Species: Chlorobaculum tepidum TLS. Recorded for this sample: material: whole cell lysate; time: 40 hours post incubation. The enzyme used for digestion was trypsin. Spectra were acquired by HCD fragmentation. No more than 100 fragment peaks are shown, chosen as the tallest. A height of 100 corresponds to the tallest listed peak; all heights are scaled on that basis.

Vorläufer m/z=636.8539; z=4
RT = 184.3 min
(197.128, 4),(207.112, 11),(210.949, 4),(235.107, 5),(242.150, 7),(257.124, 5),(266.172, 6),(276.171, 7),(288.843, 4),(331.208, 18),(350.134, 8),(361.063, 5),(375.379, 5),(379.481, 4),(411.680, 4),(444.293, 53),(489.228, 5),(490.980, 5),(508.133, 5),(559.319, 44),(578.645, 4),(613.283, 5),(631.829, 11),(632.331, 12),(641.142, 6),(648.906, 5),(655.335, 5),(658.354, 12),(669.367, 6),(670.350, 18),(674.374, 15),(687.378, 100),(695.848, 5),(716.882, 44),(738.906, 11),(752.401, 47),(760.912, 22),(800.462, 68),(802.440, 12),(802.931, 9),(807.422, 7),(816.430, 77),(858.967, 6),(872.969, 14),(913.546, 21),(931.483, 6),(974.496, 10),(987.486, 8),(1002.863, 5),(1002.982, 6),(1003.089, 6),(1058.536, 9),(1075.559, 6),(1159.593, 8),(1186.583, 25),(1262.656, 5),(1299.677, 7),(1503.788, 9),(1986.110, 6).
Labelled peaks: y3 +GVR 331.208, y4 +L 444.293, y5 +D 559.319, y6 +Q 687.378, y7 +L 800.462, y8 +I 913.546, b6 658.354, b11 1262.656, b11++ 631.829, b13++ +IG 716.882, b14 +A 1503.788, b14++ 752.401, b15++ +Q 816.430, b16++ +I 872.969, y6-H2O 669.367, y6-NH3 670.350, b15-H2O++ 807.422, int QI 242.150, int GAQ 257.124, int FK 276.171, b11++ 13C 632.331
Sequence: LGFKPDLRDYGIGAQILQDLGVR (0.90)
Molecular formula: C115H186N32O33; Error: +0.2 ppm; Bonds covered: 10 of 22; Source protein: Riboflavin biosynthesis protein RibBA (ribBA, Q8KC35); Species: Chlorobaculum tepidum